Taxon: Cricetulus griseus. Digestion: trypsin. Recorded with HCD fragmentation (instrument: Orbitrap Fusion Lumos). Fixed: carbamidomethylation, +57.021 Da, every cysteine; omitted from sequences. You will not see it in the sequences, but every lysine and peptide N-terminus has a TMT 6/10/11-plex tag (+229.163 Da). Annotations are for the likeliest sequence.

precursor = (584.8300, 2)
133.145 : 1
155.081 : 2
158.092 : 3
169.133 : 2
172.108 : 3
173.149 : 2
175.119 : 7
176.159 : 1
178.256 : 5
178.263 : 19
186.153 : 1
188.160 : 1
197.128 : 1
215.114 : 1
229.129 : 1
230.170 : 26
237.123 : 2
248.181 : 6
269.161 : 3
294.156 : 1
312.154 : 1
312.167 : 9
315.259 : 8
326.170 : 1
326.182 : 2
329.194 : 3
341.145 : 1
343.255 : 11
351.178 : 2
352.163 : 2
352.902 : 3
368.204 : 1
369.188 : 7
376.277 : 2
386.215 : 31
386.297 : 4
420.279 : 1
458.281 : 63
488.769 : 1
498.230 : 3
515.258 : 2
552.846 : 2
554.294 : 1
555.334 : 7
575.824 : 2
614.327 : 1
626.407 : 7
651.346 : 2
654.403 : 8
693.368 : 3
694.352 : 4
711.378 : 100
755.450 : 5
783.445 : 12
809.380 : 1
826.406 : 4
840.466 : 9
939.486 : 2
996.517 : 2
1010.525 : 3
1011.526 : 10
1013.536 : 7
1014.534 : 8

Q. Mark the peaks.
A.
y1	175.119
y3	329.194
y4	386.215
y5	515.258
y6	614.327
y7	711.378
y8	826.406
b1	343.255
b2	458.281
b3	555.334
b4	654.403
b5	783.445
b6	840.466
y1-NH3	158.092
y2-NH3	215.114
y3-NH3	312.167
y4-H2O	368.204
y4-NH3	369.188
y5-NH3	498.230
y7-H2O	693.368
y7-NH3	694.352
y8-NH3	809.380
a1	315.259
a4	626.407
a5	755.450
precursor-H2O 2+	575.824
int GP	155.081
int PV-CO	169.133
int PV	197.128
int DPV	312.154
int PVE	326.170
int EGPG	341.145
cleaved tag	230.170

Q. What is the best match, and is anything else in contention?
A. LDPVEGPGR
Assignment confidence: 0.99

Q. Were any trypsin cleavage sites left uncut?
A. No.

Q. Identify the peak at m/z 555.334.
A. The signal at m/z 555.334 is annotated b3: the first 3 residues (LDP), charge 1+.

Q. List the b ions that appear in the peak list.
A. b1, b2, b3, b4, b5 and b6.